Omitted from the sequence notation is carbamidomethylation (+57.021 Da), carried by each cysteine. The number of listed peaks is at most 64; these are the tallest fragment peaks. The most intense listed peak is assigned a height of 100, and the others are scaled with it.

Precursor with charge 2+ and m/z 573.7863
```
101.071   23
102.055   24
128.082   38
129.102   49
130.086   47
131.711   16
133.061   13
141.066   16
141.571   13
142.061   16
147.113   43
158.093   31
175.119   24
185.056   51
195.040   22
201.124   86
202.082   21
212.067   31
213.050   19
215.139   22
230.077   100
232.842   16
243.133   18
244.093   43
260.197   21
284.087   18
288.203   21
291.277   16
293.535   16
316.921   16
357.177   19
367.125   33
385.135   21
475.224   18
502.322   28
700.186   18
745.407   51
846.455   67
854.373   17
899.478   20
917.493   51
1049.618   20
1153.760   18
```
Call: DNATDQLEIK (prob. 99%)
Modifications: none | Precursor error: +1.4 ppm | Explained intensity: 58% | Bonds covered: 6 of 9 | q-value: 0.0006 | Observed mass: 1145.558 Da | Order not shown by the fragments: D1-N2, D5-Q6, L7-E8
Annotation: y(1) at 147.11 | y(2) at 260.20 | y(4) at 502.32 | y(6) at 745.41 | y(7) at 846.46 | y(8) at 917.49 | b(2) at 230.08 | y(1)-H2O at 129.10 | y(1)-NH3 at 130.09 | y(8)-H2O at 899.48 | b(2)-H2O at 212.07 | b(2)-NH3 at 213.05 | b(3)-NH3 at 284.09 | b(4)-NH3 at 385.14 | a(2) at 202.08 | LE-CO internal at 215.14 | LE internal at 243.13 | DQ internal at 244.09 | DQL internal at 357.18 | immonium Q at 101.07 | immonium E at 102.06

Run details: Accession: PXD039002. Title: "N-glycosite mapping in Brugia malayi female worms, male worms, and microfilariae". organism=Brugia malayi. The enzyme used for digestion was trypsin. MS used: Q Exactive.